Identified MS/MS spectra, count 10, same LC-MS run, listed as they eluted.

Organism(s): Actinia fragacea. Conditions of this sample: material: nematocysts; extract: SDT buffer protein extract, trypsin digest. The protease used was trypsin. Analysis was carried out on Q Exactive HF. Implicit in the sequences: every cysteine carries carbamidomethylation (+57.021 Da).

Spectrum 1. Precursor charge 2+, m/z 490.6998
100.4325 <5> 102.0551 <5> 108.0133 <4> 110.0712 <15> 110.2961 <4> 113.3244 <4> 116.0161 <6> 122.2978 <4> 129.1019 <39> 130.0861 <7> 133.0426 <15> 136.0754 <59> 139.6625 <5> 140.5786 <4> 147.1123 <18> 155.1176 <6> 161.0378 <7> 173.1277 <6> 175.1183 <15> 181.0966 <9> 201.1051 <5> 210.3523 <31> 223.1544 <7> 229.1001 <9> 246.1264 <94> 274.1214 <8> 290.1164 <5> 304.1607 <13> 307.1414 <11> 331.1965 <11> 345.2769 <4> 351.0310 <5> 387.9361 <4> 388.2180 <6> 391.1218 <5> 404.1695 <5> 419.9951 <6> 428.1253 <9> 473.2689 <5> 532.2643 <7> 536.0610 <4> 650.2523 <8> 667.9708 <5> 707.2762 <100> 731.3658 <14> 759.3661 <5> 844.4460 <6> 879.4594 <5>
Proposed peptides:
* CIGCGEER	good, 95%
Monoisotopic mass: 979.3852 Da; Backbone bonds with an ion: 4 of 7
Identified fragments: 175.1183 is y1, 304.1607 is y2, 650.2523 is y5, 707.2762 is y6, 274.1214 is b2, 133.0426 is a1, 246.1264 is a2, 102.0551 is immonium E

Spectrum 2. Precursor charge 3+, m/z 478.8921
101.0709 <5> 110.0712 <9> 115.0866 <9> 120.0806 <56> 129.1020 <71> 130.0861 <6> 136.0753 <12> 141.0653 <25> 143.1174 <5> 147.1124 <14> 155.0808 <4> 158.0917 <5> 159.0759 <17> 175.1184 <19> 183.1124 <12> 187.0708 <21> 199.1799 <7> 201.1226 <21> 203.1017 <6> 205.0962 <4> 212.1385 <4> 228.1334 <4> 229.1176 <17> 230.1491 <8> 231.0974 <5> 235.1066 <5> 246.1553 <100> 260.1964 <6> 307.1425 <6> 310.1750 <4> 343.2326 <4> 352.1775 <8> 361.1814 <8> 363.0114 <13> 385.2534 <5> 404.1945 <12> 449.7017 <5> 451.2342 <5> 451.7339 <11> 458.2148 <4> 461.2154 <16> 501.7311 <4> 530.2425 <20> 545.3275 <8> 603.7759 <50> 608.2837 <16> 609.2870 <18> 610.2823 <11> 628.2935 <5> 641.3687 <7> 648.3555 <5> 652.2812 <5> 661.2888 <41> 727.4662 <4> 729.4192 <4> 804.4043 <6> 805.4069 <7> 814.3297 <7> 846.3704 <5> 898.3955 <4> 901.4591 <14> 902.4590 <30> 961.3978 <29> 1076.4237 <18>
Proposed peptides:
* IDFGSPDRADDAR	firm, 99%
Monoisotopic mass: 1433.6535 Da; Backbone bonds with an ion: 9 of 12
Identified fragments: 175.1184 is y1, 246.1553 is y2, 361.1814 is y3, 352.1775 is y6++, 458.2148 is y8++, 501.7311 is y9++, 530.2425 is y10++, 603.7759 is y11++, 661.2888 is y12++, 229.1176 is b2, 158.0917 is y1-NH3, 898.3955 is y8-NH3, 449.7017 is y8-NH3++, 652.2812 is y12-H2O++, 201.1226 is a2, 205.0962 is FG internal, 120.0806 is immonium F
Likely interfering peptide: ADDTKPPVFGPCK, 3+, precursor 477.90. Ions: 147.1124 is y1, 187.0708 is b2, 307.1425 is y2, 404.1945 is y3, 461.2154 is y4, 608.2837 is y5, 628.2935 is b6, 804.4043 is y7, 901.4591 is y8

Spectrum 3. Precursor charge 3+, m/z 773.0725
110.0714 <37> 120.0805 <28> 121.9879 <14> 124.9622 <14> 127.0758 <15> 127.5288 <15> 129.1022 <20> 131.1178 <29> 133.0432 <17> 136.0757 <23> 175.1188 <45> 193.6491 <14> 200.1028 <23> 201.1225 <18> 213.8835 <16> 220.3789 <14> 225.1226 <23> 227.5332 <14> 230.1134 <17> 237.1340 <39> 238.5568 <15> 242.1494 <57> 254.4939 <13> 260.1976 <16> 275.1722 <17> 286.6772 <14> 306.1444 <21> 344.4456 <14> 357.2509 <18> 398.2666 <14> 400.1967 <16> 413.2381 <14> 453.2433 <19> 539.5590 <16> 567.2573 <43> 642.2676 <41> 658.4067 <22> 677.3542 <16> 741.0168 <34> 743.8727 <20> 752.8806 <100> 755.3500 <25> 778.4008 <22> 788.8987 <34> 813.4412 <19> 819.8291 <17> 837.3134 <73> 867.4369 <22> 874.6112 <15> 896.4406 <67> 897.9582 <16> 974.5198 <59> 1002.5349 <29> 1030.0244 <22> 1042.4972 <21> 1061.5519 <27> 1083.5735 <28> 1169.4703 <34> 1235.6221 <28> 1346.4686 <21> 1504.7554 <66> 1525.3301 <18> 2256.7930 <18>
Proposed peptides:
* IQQTLSAAPATSSSPVTSASEKR	good, 90%
Monoisotopic mass: 2316.1921 Da; Backbone bonds with an ion: 9 of 22
Identified fragments: 175.1188 is y1, 677.3542 is y6, 778.4008 is y7, 974.5198 is y9, 1061.5519 is y10, 1235.6221 is y12, 1504.7554 is y15, 752.8806 is y15++, 867.4369 is y18++, 242.1494 is b2, 813.4412 is b8, 743.8727 is y15-H2O++, 1030.0244 is y21-NH3++, 225.1226 is b2-NH3, 453.2433 is b4-H2O, 230.1134 is SAA internal

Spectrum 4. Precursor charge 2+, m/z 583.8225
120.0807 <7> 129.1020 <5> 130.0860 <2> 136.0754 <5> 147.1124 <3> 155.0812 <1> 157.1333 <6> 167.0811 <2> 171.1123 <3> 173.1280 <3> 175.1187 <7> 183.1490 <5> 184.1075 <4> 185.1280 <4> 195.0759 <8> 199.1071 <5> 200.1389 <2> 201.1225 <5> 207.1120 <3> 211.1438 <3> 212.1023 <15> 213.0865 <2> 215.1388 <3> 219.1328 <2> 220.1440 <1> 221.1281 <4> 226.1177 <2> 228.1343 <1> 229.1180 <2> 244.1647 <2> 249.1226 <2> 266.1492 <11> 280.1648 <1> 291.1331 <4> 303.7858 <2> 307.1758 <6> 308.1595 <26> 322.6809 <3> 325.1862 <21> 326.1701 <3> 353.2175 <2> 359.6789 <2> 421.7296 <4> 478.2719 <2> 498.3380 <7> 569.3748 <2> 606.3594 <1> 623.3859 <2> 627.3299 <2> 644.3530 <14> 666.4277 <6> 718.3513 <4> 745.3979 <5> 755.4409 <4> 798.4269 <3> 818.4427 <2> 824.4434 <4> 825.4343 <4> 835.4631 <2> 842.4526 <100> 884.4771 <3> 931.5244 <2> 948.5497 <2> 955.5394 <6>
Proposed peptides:
* NPLPTPQMLR	firm, 99%
Monoisotopic mass: 1165.6278 Da; Backbone bonds with an ion: 5 of 9
Identified fragments: 175.1187 is y1, 644.3530 is y5, 322.6809 is y5++, 745.3979 is y6, 842.4526 is y7, 421.7296 is y7++, 955.5394 is y8, 478.2719 is y8++, 212.1023 is b2, 325.1862 is b3, 627.3299 is y5-NH3, 824.4434 is y7-H2O, 825.4343 is y7-NH3, 195.0759 is b2-NH3, 307.1758 is b3-H2O, 308.1595 is b3-NH3, 184.1075 is a2, 171.1123 is PT-CO internal, 183.1490 is PL-CO internal, 199.1071 is PT internal, 211.1438 is PL internal, 226.1177 is PQ internal

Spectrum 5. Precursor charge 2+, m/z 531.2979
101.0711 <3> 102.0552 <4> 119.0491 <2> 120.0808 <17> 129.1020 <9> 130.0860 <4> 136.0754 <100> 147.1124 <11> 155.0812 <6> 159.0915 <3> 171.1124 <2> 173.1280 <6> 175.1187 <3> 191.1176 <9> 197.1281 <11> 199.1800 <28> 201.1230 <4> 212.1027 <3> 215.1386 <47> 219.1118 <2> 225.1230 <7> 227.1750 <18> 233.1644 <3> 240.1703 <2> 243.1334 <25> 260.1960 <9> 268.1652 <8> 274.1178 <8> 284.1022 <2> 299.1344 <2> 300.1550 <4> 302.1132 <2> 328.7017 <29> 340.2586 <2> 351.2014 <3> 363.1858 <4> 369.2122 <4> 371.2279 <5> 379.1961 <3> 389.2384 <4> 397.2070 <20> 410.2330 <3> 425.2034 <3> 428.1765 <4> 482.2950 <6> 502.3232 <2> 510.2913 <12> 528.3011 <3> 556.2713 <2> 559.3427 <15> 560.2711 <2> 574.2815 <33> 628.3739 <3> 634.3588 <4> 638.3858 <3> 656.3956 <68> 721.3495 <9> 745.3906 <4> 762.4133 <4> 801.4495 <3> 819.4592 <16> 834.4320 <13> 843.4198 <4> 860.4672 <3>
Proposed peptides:
* ELYPGLELK	firm, 99%
Monoisotopic mass: 1060.5805 Da; Backbone bonds with an ion: 7 of 8
Identified fragments: 147.1124 is y1, 260.1960 is y2, 389.2384 is y3, 502.3232 is y4, 559.3427 is y5, 656.3956 is y6, 328.7017 is y6++, 819.4592 is y7, 410.2330 is y7++, 243.1334 is b2, 560.2711 is b5, 129.1020 is y1-H2O, 130.0860 is y1-NH3, 371.2279 is y3-H2O, 638.3858 is y6-H2O, 801.4495 is y7-H2O, 225.1230 is b2-H2O, 102.0552 is a1, 215.1386 is a2, 155.0812 is PG internal, 171.1124 is GL internal, 268.1652 is PGL internal, 300.1550 is GLE internal, 397.2070 is PGLE internal, 510.2913 is PGLEL internal, 136.0754 is immonium Y

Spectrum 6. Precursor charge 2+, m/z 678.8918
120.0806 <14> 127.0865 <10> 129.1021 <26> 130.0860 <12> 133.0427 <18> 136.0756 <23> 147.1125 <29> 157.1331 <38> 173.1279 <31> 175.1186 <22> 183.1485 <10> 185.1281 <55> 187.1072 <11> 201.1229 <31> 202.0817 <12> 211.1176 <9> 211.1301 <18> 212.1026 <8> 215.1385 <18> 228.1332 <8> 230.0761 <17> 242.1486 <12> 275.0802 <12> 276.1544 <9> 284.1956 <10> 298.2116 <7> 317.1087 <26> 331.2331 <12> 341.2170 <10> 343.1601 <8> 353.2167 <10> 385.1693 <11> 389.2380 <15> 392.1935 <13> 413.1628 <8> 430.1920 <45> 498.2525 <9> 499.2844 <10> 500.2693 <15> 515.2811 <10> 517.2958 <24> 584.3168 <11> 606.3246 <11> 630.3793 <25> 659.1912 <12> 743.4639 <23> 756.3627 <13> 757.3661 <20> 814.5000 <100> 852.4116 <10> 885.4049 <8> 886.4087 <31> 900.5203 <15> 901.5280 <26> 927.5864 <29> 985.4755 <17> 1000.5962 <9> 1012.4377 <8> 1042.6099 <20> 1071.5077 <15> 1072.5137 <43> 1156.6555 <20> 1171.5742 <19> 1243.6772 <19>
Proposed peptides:
* LSNDIALLQLEK	firm, 99%
Monoisotopic mass: 1355.7660 Da; Backbone bonds with an ion: 11 of 11
Identified fragments: 147.1125 is y1, 276.1544 is y2, 389.2380 is y3, 517.2958 is y4, 630.3793 is y5, 743.4639 is y6, 814.5000 is y7, 927.5864 is y8, 1042.6099 is y9, 1156.6555 is y10, 1243.6772 is y11, 201.1229 is b2, 430.1920 is b4, 129.1021 is y1-H2O, 130.0860 is y1-NH3, 499.2844 is y4-H2O, 500.2693 is y4-NH3, 413.1628 is b4-NH3, 173.1279 is a2, 298.2116 is IAL internal, 317.1087 is SND internal, 343.1601 is NDI internal
Likely interfering peptide: AIVSVEGDYFVR, 2+, precursor 677.85. Ions: 175.1186 is y1, 185.1281 is b2, 284.1956 is b3, 584.3168 is y4, 756.3627 is y6, 885.4049 is y7, 1071.5077 is y9

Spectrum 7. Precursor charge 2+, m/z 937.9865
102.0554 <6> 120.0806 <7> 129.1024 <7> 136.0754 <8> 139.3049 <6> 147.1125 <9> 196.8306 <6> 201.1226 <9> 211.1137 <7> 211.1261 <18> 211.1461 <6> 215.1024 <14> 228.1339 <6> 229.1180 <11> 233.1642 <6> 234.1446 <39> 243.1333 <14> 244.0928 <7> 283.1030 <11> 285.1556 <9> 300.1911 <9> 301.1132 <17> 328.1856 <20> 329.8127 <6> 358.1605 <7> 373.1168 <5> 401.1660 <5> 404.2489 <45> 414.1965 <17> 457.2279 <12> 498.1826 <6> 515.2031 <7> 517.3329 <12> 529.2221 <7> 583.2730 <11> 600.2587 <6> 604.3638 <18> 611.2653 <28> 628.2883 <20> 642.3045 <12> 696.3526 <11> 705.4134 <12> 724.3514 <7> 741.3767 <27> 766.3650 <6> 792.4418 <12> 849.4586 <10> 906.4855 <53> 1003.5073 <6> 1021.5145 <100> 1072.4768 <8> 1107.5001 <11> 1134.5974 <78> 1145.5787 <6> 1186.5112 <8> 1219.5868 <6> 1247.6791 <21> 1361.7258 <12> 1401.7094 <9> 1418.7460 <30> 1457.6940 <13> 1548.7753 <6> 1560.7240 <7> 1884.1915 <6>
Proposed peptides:
* VDIEGNLIDGGSTSLGISK	firm, 99%
Monoisotopic mass: 1873.9633 Da; Backbone bonds with an ion: 16 of 18
Identified fragments: 147.1125 is y1, 234.1446 is y2, 404.2489 is y4, 517.3329 is y5, 604.3638 is y6, 705.4134 is y7, 792.4418 is y8, 849.4586 is y9, 906.4855 is y10, 1021.5145 is y11, 1134.5974 is y12, 1247.6791 is y13, 1361.7258 is y14, 1418.7460 is y15, 215.1024 is b2, 328.1856 is b3, 457.2279 is b4, 628.2883 is b6, 741.3767 is b7, 129.1024 is y1-H2O, 1003.5073 is y11-H2O, 1401.7094 is y15-NH3, 611.2653 is b6-NH3, 724.3514 is b7-NH3, 300.1911 is a3, 201.1226 is SL internal, 228.1339 is NL internal, 229.1180 is DI internal, 243.1333 is IE internal, 283.1030 is EGN-H2O internal, 285.1556 is GNL internal, 301.1132 is EGN internal, 358.1605 is DIE internal, 414.1965 is IEGN internal, 102.0554 is immonium E

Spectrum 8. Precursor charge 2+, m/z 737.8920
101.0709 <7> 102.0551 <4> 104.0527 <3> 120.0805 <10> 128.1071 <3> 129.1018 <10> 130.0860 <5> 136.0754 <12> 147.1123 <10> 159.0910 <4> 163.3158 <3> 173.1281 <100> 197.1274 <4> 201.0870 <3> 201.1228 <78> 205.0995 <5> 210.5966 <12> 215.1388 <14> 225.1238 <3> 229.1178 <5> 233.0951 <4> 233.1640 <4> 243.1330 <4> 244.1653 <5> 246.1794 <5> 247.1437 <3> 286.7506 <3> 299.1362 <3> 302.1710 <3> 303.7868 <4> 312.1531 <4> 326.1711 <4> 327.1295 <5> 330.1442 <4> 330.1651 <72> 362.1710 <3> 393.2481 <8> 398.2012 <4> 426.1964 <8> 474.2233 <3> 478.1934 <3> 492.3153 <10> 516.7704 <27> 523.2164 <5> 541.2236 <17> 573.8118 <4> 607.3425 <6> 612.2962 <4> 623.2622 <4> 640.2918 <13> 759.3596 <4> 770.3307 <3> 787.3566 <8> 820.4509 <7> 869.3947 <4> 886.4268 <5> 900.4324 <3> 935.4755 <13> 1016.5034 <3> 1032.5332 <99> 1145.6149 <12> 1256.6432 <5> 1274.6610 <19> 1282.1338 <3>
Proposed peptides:
* TVELPDNVDVFVK	firm, 99%
Monoisotopic mass: 1473.7715 Da; Backbone bonds with an ion: 10 of 12
Identified fragments: 147.1123 is y1, 246.1794 is y2, 393.2481 is y3, 492.3153 is y4, 607.3425 is y5, 820.4509 is y7, 935.4755 is y8, 1032.5332 is y9, 516.7704 is y9++, 1145.6149 is y10, 1274.6610 is y11, 201.1228 is b2, 330.1651 is b3, 129.1018 is y1-H2O, 130.0860 is y1-NH3, 1256.6432 is y11-H2O, 312.1531 is b3-H2O, 173.1281 is a2, 302.1710 is a3, 215.1388 is EL-CO internal, 225.1238 is EL-H2O internal, 229.1178 is VE internal, 243.1330 is EL internal, 247.1437 is VF internal, 326.1711 is LPD internal, 327.1295 is PDN internal, 362.1710 is DVF internal, 426.1964 is PDNV internal, 541.2236 is PDNVD internal, 640.2918 is PDNVDV internal, 102.0551 is immonium E, 120.0805 is immonium F

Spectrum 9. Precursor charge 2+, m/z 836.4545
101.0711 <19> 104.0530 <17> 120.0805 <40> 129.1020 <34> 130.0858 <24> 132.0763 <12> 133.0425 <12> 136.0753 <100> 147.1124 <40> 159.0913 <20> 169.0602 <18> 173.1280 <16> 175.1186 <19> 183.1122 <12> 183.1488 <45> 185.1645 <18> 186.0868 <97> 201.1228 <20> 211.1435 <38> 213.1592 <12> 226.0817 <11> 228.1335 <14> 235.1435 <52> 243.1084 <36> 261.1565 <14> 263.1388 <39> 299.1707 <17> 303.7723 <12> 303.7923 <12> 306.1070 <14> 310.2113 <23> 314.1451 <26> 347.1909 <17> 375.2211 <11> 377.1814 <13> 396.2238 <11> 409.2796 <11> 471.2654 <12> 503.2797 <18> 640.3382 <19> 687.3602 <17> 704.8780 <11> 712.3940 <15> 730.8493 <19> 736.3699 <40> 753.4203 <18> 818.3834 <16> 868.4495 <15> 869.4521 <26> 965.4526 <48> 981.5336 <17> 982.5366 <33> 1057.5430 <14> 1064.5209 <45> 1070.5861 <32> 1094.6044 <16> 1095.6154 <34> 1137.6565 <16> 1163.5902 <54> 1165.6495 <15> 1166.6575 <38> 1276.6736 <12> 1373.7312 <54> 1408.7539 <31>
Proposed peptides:
* GQLPIVVFNDDVVEK	firm, 99%
Monoisotopic mass: 1670.8879 Da; Backbone bonds with an ion: 9 of 14
Identified fragments: 147.1124 is y1, 375.2211 is y3, 818.3834 is y7, 965.4526 is y8, 1064.5209 is y9, 1163.5902 is y10, 1276.6736 is y11, 1373.7312 is y12, 687.3602 is y12++, 186.0868 is b2, 299.1707 is b3, 396.2238 is b4, 129.1020 is y1-H2O, 130.0858 is y1-NH3, 169.0602 is b2-NH3, 310.2113 is PIV internal, 409.2796 is PIVV internal, 101.0711 is immonium Q, 120.0805 is immonium F

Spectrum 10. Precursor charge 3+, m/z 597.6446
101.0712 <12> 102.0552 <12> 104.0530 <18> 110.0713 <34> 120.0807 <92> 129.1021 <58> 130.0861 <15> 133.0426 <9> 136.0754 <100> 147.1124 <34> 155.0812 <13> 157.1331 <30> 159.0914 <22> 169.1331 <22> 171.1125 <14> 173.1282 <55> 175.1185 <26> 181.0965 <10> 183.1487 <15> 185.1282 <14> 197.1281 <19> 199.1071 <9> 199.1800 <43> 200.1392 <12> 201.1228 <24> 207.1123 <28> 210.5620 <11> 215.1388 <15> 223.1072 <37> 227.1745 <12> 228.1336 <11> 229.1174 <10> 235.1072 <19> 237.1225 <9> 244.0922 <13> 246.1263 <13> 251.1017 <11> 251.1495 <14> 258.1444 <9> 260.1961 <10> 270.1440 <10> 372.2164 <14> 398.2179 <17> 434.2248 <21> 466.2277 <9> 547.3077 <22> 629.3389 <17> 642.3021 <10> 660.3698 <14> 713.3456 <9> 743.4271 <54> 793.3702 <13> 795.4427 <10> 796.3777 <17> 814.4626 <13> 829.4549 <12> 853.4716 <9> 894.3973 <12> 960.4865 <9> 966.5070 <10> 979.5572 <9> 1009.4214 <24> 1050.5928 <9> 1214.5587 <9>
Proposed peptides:
* IHFPM[Oxidation]ATYAPVISAEK	firm, 99%
Monoisotopic mass: 1789.9073 Da; Backbone bonds with an ion: 9 of 15
Identified fragments: 147.1124 is y1, 434.2248 is y4, 547.3077 is y5, 743.4271 is y7, 372.2164 is y7++, 814.4626 is y8, 251.1495 is b2, 398.2179 is b3, 642.3021 is b5, 713.3456 is b6, 129.1021 is y1-H2O, 130.0861 is y1-NH3, 258.1444 is y2-H2O, 796.3777 is b7-H2O, 169.1331 is PV-CO internal, 173.1282 is IS-CO internal, 197.1281 is PV internal, 201.1228 is IS internal, 207.1123 is YA-CO internal, 235.1072 is YA internal, 102.0552 is immonium E, 104.0530 is immonium M, 110.0713 is immonium H, 120.0807 is immonium F, 136.0754 is immonium Y